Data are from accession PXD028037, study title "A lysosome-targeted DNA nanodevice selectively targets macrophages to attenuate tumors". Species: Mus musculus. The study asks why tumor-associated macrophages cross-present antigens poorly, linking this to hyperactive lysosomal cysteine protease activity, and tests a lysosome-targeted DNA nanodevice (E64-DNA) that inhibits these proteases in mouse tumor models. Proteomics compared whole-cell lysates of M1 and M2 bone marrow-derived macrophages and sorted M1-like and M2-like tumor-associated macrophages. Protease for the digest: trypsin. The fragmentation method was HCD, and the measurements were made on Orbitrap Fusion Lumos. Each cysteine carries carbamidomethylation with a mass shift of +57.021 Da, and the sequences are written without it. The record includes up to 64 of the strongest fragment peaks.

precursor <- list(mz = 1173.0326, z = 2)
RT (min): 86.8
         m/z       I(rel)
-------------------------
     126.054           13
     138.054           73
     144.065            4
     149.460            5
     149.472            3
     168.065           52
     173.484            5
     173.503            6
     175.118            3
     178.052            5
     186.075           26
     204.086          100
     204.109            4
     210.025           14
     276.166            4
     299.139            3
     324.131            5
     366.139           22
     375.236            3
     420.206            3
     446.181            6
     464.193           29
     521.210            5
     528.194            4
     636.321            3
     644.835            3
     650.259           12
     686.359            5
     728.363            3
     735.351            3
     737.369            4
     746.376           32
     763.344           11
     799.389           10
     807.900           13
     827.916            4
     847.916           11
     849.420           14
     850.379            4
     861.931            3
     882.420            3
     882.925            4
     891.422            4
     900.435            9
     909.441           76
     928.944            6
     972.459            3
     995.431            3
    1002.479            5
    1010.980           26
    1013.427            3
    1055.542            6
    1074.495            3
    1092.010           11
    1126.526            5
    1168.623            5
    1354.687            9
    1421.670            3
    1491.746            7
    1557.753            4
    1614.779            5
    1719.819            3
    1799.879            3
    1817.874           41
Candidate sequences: {"YYHGELSYLN[Glycan:HexNAc2Hex2]VTR": 0.90}
Modified residues: an N-glycan of composition HexNAc2Hex2 on N10; Calculated mass: 2344.0482 Da; Error: +1.0 ppm; Bond coverage: 11 of 12; Residues the ladder does not order: none
Peak identities: 138.054 oxonium HexNAc fragment, 144.065 oxonium HexNAc fragment, 168.065 oxonium HexNAc-2H2O, 175.118 y1, 186.075 oxonium HexNAc-H2O, 204.086 oxonium HexNAc, 276.166 y2, 299.139 a2, 324.131 int HGE, 366.139 oxonium HexHexNAc, 375.236 y3, 446.181 b3-H2O, 464.193 b3, 521.210 b4, 528.194 oxonium Hex2HexNAc, 636.321 y11-NH3^2+, 644.835 y11^2+, 650.259 b5, 735.351 a6, 763.344 b6, 807.900 Y0^2+, 850.379 b7, 909.441 Y1^2+, 995.431 b8-H2O, 1010.980 Y2^2+, 1013.427 b8, 1092.010 Y3^2+, 1126.526 b9, 1614.779 Y0, 1817.874 Y1